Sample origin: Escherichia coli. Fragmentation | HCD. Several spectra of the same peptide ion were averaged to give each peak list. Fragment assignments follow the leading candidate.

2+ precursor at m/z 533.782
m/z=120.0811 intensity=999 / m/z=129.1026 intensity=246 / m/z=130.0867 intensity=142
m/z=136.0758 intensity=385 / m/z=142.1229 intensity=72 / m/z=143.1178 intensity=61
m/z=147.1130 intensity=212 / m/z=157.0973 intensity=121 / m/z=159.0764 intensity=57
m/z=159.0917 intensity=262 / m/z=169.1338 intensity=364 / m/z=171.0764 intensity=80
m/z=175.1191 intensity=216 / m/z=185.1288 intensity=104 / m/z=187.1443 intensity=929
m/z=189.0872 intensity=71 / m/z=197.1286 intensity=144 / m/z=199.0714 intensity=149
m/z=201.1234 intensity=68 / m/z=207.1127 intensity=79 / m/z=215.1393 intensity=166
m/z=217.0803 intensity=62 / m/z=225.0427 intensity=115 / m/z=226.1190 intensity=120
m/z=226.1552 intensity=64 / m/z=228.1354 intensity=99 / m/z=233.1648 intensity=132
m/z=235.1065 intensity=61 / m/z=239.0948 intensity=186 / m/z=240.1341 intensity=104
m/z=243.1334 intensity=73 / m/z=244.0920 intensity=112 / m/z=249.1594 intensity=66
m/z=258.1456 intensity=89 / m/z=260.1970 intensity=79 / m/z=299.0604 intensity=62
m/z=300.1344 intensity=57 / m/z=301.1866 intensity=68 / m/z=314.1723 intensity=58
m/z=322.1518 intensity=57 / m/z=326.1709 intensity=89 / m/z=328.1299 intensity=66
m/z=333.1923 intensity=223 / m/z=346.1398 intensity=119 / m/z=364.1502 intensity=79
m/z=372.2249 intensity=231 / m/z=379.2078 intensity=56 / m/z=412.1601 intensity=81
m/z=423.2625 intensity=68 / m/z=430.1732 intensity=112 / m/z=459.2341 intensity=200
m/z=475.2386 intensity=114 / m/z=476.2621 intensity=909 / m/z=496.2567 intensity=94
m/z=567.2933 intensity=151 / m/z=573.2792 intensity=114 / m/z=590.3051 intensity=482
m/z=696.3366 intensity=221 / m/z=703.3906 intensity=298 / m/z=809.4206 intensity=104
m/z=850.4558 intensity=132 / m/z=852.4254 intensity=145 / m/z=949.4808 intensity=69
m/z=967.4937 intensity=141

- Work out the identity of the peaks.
  y1+ at 147.1130, y2+ at 333.1923, y3+ at 496.2567, y4+ at 567.2933, y5+ at 696.3366, y6+ at 809.4206, y8+ at 967.4937, b2+ at 157.0973, b3+ at 258.1456, y1-NH3+ at 130.0867, y8-H2O+ at 949.4808, y8-H2O++ at 475.2386, b3-H2O+ at 240.1341, a2+ at 129.1026, int(LEA) at 314.1723, int(EAY-H2O) at 346.1398, int(EAY) at 364.1502, imm Y at 136.0758, imm W at 159.0917

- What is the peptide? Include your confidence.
  1) VGTLEAYWK [0.99]